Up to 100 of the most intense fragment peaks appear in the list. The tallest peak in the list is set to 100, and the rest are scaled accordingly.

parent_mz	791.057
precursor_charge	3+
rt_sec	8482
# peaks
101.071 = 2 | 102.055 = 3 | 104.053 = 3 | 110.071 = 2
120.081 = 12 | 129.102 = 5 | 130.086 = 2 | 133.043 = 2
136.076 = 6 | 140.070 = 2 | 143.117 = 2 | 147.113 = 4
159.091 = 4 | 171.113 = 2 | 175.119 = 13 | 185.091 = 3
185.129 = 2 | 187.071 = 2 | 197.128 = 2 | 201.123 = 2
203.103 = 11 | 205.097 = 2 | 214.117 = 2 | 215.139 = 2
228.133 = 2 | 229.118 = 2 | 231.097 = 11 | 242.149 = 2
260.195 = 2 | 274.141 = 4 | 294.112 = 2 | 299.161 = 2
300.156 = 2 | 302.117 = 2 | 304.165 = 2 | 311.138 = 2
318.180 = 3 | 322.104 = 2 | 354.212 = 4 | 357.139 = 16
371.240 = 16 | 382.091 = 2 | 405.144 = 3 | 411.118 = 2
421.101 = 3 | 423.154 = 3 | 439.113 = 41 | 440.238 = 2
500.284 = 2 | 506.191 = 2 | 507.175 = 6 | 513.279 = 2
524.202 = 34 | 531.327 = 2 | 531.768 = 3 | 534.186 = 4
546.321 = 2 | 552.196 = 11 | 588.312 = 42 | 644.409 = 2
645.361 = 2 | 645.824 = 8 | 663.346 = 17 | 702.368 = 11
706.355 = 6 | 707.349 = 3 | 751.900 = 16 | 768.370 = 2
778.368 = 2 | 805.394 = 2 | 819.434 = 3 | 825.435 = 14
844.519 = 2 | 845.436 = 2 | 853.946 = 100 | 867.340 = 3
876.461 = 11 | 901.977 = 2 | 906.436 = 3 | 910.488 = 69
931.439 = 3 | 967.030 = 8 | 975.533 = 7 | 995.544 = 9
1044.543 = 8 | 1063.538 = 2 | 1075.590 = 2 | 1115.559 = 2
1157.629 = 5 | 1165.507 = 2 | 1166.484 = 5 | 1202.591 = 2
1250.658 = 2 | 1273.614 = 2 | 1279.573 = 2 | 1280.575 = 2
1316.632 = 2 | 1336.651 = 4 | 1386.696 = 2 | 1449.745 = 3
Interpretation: TEC(triox)GLLGFVLDLRQDYEPVR [90%]
Mods: trioxidation on C3
Chemical formula: C103H163N27O35S
Monoisotopic mass: 2370.1526 Da
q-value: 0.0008
Protein match: Plasma membrane calcium-transporting ATPase 2 (Atp2b2, Q9R0K7)
Organism: Mus musculus
Peak labels: 853.95: y(14)²⁺, 910.49: y(15)²⁺, 588.31: y(9)²⁺, 439.11: b(4), 524.20: a(5), 663.35: y(5), 371.24: y(3), 751.90: y(12)²⁺, 825.44: y(13)²⁺, 175.12: y(1), 120.08: F immonium, 203.10: a(2), 702.37: y(11)²⁺, 231.10: b(2), 552.20: b(5), 995.54: y(17)²⁺, 967.03: y(16)²⁺, 645.82: y(10)²⁺, 136.08: Y immonium, 354.21: y(3)-NH3, 534.19: b(5)-H2O, 906.44: y(7), 318.18: internal LGF, 102.06: E immonium, 531.77: y(8)²⁺, 421.10: b(4)-H2O, 101.07: Q immonium, 171.11: internal GL, 205.10: internal GF, 143.12: internal GL-CO, 197.13: internal PV, 304.17: internal GFV, 229.12: internal LD, 201.12: internal LD-CO, 845.44: y(14)-NH3²⁺, 901.98: y(15)-NH3²⁺, 778.37: y(6), 382.09: b(3), 1386.70: y(11)-NH3, 500.28: y(4), 1273.61: y(10)-NH3, 411.12: a(4), 513.28: internal DLRQ, 322.10: internal C(triox)GL

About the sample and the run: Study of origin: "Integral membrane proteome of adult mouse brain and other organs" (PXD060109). The sample material stems from Mus musculus. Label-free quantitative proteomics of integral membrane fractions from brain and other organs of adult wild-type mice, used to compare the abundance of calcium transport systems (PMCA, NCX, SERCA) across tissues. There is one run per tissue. Experimental condition: genotype: wild type; material: forebrain; extract: integral membrane fraction (carbonate-extracted); time: adult. The peptides come from proteins digested with trypsin.